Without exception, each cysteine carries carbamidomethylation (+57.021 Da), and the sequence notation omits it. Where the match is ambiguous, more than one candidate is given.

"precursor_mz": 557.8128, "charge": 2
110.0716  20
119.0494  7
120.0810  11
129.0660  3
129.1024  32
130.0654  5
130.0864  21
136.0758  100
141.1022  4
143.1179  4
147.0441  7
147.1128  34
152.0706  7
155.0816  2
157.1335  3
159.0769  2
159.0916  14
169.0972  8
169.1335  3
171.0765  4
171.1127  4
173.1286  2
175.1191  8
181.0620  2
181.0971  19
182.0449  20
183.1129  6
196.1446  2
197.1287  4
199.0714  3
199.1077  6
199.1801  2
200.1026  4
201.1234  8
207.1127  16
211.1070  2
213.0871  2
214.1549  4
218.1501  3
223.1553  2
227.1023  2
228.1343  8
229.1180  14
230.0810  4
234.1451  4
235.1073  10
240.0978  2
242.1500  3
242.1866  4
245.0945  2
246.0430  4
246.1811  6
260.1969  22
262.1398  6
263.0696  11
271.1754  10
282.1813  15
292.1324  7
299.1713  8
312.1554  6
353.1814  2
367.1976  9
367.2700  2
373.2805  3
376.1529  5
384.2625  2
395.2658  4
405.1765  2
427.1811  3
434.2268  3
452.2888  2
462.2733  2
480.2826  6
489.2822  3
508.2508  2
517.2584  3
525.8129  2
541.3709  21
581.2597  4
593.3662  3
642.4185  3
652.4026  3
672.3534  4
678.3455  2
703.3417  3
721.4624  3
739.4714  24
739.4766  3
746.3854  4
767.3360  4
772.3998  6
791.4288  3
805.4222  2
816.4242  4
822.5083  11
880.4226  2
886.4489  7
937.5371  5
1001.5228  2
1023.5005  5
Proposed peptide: IDM[Oxidation]PTPAILK
Assignment confidence: 0.99
Molecular formula: C50H87N11O15S
Error: +0.6 ppm
Bond coverage: 7 of 9
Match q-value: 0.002
Precursor neutral mass: 1113.611 Da
Assigned peaks: 147.11 [y1] | 260.20 [y2] | 373.28 [y3] | 541.37 [y5] | 642.42 [y6] | 739.47 [y7] | 229.12 [b2] | 376.15 [b3] | 129.10 [y1-H2O] | 130.09 [y1-NH3] | 242.19 [y2-H2O] | 721.46 [y7-H2O] | 822.51 [y8-CH4SO] | 937.54 [y9-CH4SO] | 211.11 [b2-H2O] | 312.16 [b3-CH4SO] | 678.35 [b7-CH4SO] | 791.43 [b8-CH4SO] | 201.12 [a2] | 525.81 [precursor-CH4SO++] | 282.18 [internal PAI] | 367.20 [internal PTPA] | 395.27 [internal PAIL] | 480.28 [internal PTPAI] | 593.37 [internal PTPAIL]

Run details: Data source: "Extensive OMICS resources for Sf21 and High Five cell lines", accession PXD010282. Organisms in this study: Spodoptera frugiperda and Trichoplusia ni. Experimental condition: strain: Sf21; material: cells; extract: tryptic peptides, high pH reversed-phase prefractionated; method: MaxQuant Andromeda peak list, HCD FTMS. The digest was prepared with trypsin. Processing: isotope clusters collapsed and converted to charge 1; other peaks left as measured.